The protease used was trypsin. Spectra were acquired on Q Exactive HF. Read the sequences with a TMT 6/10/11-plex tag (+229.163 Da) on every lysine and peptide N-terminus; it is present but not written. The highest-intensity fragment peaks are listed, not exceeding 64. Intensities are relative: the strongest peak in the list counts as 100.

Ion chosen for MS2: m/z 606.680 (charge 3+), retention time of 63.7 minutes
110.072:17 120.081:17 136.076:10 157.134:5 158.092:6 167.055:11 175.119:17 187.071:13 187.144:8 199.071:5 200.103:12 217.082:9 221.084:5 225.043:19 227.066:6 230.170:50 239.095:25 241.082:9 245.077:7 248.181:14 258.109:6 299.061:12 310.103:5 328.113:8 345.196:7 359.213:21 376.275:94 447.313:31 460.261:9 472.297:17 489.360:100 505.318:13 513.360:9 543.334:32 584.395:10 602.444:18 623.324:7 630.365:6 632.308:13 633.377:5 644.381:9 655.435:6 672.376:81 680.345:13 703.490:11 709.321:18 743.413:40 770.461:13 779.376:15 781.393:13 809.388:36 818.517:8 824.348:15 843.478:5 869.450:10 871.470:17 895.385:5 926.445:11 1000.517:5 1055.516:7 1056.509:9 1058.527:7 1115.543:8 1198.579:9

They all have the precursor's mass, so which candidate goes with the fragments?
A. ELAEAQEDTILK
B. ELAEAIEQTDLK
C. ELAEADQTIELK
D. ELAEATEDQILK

(A)

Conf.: firm
Annotated peaks: y1 +K 376.28, y2 +L 489.36, y3 +I 602.44, y4 +T 703.49, y5 +D 818.52, b1 +E 359.21, b2 +L 472.30, b3 +A 543.33, b4 +E 672.38, b5 +A 743.41, b6 +Q 871.47, b7 +E 1000.52, b8 +D 1115.54, b9-H2O 1198.58, a4 644.38, a6 843.48, internal DT-H2O 199.07, internal AQ 200.10, internal DT 217.08, internal ED-H2O 227.07, internal ED 245.08, internal QE 258.11, cleaved tag 230.17